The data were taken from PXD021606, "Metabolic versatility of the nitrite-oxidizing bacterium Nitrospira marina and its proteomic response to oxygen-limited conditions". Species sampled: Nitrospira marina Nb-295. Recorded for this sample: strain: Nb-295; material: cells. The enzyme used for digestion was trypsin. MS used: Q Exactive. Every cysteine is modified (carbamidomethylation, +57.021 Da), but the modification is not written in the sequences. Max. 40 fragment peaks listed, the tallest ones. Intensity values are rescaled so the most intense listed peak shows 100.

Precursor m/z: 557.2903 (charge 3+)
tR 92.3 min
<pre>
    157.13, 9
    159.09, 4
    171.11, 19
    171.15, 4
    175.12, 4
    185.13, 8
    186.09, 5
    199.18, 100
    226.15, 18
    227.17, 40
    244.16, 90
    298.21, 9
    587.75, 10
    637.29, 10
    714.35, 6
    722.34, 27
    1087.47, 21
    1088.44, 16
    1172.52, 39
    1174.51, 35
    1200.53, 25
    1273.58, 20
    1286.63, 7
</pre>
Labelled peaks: {"244.16": "y2", "1087.47": "y9", "1174.51": "y10", "587.75": "y10^2", "1273.58": "y11", "637.29": "y11^2", "722.34": "y13^2", "227.17": "b2", "298.21": "b3", "226.15": "y2-H2O", "199.18": "a2", "157.13": "int IA-CO", "171.11": "int AV", "185.13": "int IA"}
Possible sequences:
#1 LIAVVSGFCQESLPK and a sodium ion in place of a proton (+21.982 Da), position not fixed by the fragments (40%)